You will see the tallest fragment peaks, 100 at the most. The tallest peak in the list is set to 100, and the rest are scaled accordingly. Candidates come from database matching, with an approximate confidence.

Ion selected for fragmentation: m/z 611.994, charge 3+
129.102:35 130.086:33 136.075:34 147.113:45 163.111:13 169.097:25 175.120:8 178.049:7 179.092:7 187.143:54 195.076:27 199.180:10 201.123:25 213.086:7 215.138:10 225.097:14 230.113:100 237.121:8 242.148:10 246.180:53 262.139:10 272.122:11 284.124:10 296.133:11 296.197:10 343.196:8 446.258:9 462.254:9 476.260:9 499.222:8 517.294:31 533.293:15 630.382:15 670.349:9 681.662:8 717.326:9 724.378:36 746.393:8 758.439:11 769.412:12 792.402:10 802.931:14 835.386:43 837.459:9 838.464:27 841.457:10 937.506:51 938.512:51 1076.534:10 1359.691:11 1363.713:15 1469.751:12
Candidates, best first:
1. TQIQNIDIQQLAAEVK, carrying a sodium ion in place of a proton (+21.982 Da) at an undetermined site (good)
Observed mass: 1832.960 Da
Fragment ions: b2 = 230.113 | y2 = 246.180 | y1 = 147.113 | b7 = 835.386 | y1-H2O = 129.102 | y1-NH3 = 130.086 | y5 = 517.294 | y6 = 630.382 | y12 = 1363.713 | y14++ = 802.931 | int AAE = 272.122 | y7 = 758.439 | b9 = 1076.534 | y4 = 446.258 | y13++ = 746.393 | b3 = 343.196 | b2-NH3 = 213.086

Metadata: Cleavage enzyme: trypsin. MS/MS acquired on Q Exactive Plus.